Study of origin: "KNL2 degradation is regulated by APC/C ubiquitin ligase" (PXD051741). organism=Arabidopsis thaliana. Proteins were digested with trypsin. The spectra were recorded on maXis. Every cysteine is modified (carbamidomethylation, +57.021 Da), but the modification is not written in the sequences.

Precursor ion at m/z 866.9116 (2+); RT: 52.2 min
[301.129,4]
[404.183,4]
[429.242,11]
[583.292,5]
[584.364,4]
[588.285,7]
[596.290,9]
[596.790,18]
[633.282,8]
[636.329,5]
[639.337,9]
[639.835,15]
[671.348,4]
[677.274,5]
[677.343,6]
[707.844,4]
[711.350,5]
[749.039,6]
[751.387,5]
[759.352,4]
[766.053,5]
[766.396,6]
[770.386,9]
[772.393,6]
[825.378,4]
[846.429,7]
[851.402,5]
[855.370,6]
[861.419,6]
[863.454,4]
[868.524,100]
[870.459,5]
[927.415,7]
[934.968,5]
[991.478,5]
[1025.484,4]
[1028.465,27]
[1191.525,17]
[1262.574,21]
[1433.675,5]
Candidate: AGATGLAYTFFGDQDAK
Confidence: 0.90
Modifications: none
Calculated mass: 1731.8104 Da
Precursor mass error: -1.0 ppm
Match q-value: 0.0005
Measured neutral mass: 1731.809 Da
Fragment assignments: y9 = 1028.465, y11 = 1262.574, y10 = 1191.525, y6 = 633.282, y8 = 927.415, y13-H2O^2+ = 707.844